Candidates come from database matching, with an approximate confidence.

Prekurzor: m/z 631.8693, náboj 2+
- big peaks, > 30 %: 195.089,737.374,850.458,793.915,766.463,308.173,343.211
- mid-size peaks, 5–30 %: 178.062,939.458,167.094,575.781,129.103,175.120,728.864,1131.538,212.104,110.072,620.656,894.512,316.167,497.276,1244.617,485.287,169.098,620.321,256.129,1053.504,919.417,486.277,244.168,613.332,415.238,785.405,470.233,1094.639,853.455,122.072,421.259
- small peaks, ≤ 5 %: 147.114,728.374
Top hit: PASLQPAIPVNR [0.85]
Modifications: none; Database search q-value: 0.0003; Source protein: histidine kinase (C3Y92_05120, A0A4P6HJ94)
What each peak is: 175.120 (y_1+); 485.287 (y_4+); 766.463 (y_7+); 1094.639 (y_10+); 169.098 (b_2+); 256.129 (b_3+); 497.276 (b_5+)

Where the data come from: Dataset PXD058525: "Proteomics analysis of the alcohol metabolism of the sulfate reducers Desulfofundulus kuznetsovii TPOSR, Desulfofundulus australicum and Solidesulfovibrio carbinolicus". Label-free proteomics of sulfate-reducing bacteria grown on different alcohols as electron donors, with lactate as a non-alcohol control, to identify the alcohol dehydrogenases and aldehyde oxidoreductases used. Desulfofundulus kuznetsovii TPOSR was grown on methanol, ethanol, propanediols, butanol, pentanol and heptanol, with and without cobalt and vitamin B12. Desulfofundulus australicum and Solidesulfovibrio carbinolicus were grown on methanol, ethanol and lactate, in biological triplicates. Sample details: material: cells; genotype: wild type; treatment: electron donor: ethanol; dose: 20 mM; medium: sulfate basal medium with cobalt and vitamin B12; time: mid-exponential phase. The peptides result from digestion with trypsin. Instrument and fragmentation method: Orbitrap Exploris 480, HCD.